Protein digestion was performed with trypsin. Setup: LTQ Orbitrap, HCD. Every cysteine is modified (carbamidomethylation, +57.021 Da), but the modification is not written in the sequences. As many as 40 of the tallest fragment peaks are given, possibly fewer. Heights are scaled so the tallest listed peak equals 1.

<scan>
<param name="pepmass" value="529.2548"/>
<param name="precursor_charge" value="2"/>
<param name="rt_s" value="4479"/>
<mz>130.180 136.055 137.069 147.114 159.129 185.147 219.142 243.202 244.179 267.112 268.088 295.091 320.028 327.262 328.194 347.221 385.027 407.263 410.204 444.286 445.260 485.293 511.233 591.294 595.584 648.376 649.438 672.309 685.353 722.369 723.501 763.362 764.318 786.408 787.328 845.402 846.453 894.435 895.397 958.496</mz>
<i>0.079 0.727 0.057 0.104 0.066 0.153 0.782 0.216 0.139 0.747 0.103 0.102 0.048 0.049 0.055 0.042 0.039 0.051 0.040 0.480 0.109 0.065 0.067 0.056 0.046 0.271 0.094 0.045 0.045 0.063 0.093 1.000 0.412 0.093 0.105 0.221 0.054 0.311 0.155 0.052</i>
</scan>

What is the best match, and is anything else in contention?
YMDGFPSLK
Confidence in the match: 99%

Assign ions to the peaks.
y1 +K at 147.114, y4 +PSL at 444.286, y6 +GF at 648.376, y8 +MD at 894.435, a2 at 267.112

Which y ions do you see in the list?
y1, y4, y6 and y8.

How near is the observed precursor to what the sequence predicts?
The deviation from the calculated m/z of 529.2548 is 0.0 ppm.

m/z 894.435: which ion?
The m/z 894.435 peak is y8, meaning the last 8 residues (MDGFPSLK), charge 1+.